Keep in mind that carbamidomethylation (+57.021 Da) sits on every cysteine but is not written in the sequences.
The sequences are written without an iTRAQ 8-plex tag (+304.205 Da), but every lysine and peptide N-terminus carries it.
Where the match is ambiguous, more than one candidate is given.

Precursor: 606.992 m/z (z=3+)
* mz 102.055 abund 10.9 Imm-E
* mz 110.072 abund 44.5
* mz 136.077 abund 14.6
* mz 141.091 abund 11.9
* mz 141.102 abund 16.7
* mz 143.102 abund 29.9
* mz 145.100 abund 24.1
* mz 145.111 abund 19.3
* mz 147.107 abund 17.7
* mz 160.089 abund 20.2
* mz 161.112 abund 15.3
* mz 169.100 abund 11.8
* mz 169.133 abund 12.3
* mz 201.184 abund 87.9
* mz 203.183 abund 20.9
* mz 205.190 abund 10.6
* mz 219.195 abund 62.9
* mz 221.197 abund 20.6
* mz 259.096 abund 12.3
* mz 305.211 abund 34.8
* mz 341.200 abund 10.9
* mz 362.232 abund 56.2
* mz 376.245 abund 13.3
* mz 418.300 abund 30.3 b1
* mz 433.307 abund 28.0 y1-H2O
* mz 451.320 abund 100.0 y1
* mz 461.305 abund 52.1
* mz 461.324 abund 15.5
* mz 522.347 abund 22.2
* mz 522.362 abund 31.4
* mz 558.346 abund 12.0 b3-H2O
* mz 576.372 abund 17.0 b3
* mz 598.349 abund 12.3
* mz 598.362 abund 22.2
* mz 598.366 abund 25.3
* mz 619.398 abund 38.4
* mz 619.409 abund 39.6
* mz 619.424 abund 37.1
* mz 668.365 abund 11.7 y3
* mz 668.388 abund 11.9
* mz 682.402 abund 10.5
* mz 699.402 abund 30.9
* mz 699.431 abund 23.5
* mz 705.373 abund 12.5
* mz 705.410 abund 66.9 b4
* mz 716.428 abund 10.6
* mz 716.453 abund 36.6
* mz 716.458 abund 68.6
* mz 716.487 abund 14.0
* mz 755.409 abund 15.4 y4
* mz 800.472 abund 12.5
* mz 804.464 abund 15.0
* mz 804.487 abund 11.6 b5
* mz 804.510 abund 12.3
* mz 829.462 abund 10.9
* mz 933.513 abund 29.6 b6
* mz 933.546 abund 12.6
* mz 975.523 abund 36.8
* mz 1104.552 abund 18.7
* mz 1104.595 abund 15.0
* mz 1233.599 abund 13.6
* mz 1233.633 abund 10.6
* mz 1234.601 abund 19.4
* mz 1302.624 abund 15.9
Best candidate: LGTEVEMSGCK (confidence 99%)
PTMs: only the fixed ones; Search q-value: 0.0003; Organism: Arachis hypogaea; Observed mass: 1817.954 Da; Order not shown by the fragments: G2-T3, G9-C10

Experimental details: Sample origin: Arachis hypogaea. The proteins underwent trypsin digestion. The mass spectrometer used for acquisition was TripleTOF 5600.